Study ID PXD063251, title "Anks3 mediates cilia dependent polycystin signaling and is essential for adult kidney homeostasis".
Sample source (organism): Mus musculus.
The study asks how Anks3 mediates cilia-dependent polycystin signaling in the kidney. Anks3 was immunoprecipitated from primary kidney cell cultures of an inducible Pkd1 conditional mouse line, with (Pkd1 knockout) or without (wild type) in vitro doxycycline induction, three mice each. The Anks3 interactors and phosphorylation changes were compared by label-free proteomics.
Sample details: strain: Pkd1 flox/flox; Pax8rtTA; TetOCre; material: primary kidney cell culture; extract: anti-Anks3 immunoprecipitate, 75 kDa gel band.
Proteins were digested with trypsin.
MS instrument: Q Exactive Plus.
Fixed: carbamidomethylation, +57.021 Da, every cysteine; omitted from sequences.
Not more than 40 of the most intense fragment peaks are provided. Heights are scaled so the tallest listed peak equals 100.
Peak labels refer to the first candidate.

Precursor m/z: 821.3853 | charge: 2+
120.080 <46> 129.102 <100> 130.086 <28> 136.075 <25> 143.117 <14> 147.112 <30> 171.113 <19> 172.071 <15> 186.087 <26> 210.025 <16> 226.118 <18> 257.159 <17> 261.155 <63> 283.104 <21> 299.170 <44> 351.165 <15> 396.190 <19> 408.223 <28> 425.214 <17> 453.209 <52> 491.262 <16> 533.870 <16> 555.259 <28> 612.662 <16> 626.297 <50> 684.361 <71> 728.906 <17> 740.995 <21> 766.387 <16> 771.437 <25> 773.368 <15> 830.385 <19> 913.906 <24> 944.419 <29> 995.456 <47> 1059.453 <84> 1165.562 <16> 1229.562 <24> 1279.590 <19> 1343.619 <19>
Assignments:
* 120.080 = imm. F
* 129.102 = y1-18
* 130.086 = y1-17
* 143.117 = a2
* 147.112 = y1
* 171.113 = b2
* 172.071 = internal-NG
* 186.087 = internal-GQ
* 261.155 = y2
* 299.170 = b3
* 396.190 = b4-17
* 408.223 = y3
* 453.209 = b5-17
* 491.262 = y4-64
* 555.259 = y4
* 626.297 = y5
* 766.387 = y7-64
* 773.368 = y6
* 830.385 = y7
* 944.419 = y8
* 995.456 = y9-64
* 1059.453 = y9
* 1165.562 = y11-64
* 1229.562 = y11
* 1343.619 = y12
Peptide candidates:
* LGQNGLDNGFAM(+15.99)FNK | confident
Mods: oxidation on M12; Elemental formula: C71H108N20O23S; Matched intensity: 71%; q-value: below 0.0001; From protein: Peroxisomal acyl-coenzyme A oxidase 3 (Acox3, Q9EPL9); Location: 251-265; Stretches of unproven order: L1-G2, G5-L6